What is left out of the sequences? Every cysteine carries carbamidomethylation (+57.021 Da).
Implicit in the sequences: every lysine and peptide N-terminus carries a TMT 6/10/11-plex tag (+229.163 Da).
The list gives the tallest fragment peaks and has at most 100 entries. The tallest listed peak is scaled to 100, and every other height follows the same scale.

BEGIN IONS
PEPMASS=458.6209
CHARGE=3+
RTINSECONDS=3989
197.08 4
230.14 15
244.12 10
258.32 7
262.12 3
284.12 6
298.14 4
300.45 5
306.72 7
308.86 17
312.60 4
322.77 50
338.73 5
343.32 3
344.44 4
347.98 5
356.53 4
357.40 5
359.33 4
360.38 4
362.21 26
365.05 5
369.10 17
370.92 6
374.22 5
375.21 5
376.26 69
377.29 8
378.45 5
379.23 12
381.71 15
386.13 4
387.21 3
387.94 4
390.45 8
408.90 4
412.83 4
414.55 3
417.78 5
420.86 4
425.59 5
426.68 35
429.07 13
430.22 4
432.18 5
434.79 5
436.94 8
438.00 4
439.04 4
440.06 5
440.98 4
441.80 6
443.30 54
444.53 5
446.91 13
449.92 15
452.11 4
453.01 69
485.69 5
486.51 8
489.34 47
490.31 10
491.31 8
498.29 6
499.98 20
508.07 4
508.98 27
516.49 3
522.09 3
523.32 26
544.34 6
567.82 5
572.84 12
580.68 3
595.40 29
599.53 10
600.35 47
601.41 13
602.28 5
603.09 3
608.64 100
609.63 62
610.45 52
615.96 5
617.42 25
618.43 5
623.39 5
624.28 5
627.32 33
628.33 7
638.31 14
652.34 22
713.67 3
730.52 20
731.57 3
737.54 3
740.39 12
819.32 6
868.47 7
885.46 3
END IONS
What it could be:
1) REEIQLK [confident]
PTMs: only the fixed ones
Formula: C55[13C]8H110N14[15N]2O17
Bonds covered: 4 of 6
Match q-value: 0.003
Source protein: Torsin-1B (Tor1b, Q9ER41)
Position in protein: 235-241
Precursor neutral mass: 1372.841 Da
Order taken from the database: R1-E3
Peak identities: y1 = 376.26, y2 = 489.34, y3 = 617.42, y4 = 730.52, b3^2 = 322.77, b4^2 = 379.23, b5 = 885.46, b5^2 = 443.30, b6^2 = 499.98, b3-17 = 627.32, precursor-18^3 = 453.01, y1 iso1 = 377.29, y2 iso1 = 490.31, y3 iso1 = 618.43, b3-17 iso1 = 628.33, y4 iso1 = 731.57

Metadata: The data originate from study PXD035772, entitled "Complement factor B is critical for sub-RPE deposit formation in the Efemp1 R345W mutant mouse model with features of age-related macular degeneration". The biological source of the sample is Mus musculus. The sample was digested using trypsin. The instrument was Orbitrap Fusion Lumos, and the fragmentation method was CID. Fragment tolerance: 0.5 m/z.